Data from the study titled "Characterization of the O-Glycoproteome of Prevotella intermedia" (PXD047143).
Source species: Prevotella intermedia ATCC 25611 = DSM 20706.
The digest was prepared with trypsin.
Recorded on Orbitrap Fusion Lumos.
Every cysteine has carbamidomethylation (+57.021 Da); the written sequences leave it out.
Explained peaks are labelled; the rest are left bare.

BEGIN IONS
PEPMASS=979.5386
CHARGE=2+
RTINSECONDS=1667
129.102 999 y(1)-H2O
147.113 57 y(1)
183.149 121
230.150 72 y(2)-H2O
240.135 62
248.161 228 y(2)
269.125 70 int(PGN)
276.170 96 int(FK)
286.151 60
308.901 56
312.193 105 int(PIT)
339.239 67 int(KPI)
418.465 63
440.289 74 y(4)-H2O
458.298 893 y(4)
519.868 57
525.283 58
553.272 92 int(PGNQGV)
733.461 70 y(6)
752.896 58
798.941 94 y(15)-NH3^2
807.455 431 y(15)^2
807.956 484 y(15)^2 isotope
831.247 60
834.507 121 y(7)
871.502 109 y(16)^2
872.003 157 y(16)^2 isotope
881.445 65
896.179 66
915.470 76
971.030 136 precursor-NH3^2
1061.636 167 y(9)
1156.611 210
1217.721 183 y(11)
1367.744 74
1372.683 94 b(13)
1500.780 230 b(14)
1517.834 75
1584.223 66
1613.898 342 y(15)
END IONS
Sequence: SEKPGNQGVNLTFKPITK
How sure: 99%
Other candidates: nothing close
Modified residues: none; Calculated monoisotopic mass: 1957.0633 Da; Precursor mass error: -0.3 ppm; Bond coverage: 10 of 17; Observed mass: 1957.063 Da; Order not fixed by the main ion series: S1-E2, P4-Q7, G8-V9, N10-L11, P15-I16